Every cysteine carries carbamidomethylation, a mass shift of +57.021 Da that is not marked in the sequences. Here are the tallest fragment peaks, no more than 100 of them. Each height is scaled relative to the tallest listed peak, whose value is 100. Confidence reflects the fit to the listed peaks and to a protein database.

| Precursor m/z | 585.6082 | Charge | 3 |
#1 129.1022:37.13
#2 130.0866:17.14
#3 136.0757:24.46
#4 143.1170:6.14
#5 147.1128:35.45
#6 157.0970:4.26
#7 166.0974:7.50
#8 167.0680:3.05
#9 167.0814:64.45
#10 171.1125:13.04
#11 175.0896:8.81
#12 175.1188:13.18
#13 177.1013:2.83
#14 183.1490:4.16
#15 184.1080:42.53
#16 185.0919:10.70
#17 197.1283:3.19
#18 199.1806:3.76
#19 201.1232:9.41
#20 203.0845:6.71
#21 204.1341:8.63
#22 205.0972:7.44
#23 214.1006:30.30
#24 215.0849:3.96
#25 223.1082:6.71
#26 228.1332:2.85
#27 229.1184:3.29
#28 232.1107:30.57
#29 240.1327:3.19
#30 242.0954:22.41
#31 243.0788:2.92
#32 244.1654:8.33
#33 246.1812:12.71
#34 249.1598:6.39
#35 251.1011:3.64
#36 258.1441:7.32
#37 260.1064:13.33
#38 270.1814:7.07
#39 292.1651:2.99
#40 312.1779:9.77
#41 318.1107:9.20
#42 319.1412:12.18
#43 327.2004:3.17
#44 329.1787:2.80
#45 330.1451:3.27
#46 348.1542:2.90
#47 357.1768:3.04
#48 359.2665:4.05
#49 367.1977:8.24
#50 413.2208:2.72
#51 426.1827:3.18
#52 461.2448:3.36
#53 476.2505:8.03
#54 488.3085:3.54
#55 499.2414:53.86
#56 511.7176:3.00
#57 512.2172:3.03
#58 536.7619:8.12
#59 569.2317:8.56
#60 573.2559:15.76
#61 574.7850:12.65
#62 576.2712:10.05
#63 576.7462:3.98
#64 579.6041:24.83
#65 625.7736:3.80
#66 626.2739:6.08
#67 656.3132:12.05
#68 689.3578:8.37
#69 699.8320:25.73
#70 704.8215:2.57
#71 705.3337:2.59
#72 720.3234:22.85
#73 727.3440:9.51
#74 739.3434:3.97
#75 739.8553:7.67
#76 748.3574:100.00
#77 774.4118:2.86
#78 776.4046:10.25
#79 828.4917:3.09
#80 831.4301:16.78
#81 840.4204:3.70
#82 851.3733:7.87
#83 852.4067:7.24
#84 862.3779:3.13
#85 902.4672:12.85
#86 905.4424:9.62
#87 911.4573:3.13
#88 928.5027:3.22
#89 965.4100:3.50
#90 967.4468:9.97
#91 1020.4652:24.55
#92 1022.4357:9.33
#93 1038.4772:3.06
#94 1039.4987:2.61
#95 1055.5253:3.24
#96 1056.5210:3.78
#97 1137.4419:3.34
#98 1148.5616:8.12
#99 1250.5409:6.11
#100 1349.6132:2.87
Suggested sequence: QMPSYKDECQELVK
Confidence: high
Alternatives: none
Modifications: only the fixed ones | Chemical formula: C74H119N19O26S2 | Calculated mass: 1753.8015 Da | Precursor mass error: +0.7 ppm | Share of listed intensity explained: 48% | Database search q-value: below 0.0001 | Order not shown by the fragments: Q1-M2, C9-Q10
Assigned peaks: 147.1128: y1; 246.1812: y2; 359.2665: y3; 488.3085: y4; 776.4046: y6; 905.4424: y7; 1020.4652: y8; 1148.5616: y9; 574.7850: y9++; 656.3132: y10++; 699.8320: y11++; 748.3574: y12++; 499.2414: y12+++; 260.1064: b2; 129.1022: y1-H2O; 130.0866: y1-NH3; 242.0954: b2-H2O; 243.0788: b2-NH3; 426.1827: b4-H2O; 232.1107: a2; 579.6041: prec-H2O+++; 330.1451: int(PSY-H2O); 348.1542: int(PSY); 476.2505: int(PSYK); 720.3234: int(PSYKDE); 136.0757: immonium Y

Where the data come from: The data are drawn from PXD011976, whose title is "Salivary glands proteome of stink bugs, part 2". The sample was sourced from Nezara viridula. Digestion: trypsin. Mass spectrometer used: Q Exactive Plus.